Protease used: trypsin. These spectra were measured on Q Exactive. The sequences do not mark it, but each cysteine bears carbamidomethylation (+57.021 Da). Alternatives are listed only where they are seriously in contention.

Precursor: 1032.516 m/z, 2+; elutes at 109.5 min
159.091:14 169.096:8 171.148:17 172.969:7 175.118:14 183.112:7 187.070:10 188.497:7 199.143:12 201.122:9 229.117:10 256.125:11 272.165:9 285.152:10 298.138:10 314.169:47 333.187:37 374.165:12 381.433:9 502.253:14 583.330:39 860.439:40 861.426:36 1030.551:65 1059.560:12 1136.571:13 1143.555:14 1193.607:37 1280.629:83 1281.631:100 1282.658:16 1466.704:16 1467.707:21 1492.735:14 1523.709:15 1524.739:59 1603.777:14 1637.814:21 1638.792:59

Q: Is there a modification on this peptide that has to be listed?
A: Modifications to report: none.

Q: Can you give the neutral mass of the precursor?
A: 2063.017 Da. Working: subtract the proton mass 1.00728 from the m/z, then multiply by 2.

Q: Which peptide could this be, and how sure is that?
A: VVDLNGWSYGIYNHISAR (0.99)

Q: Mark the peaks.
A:
W immonium 159.09
a2 171.15
y1 175.12
internal-IS-H2O 183.11
b2 199.14
internal-IS 201.12
internal-DL 229.12
internal-LNG 285.15
b3 314.17
y3 333.19
y5 583.33
y7 860.44
y9 1030.55
y10 1193.61
y11 1280.63
y11+i 1281.63
y12 1466.70
y12+i 1467.71
y13 1523.71
y14 1637.81

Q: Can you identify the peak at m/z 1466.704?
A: m/z 1466.704 is due to y12, that is, the last 12 residues (WSYGIYNHISAR), charge 1+.

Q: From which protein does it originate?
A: ADD (MEDL_12448, A0A8S3QPR8), residues 141 to 158.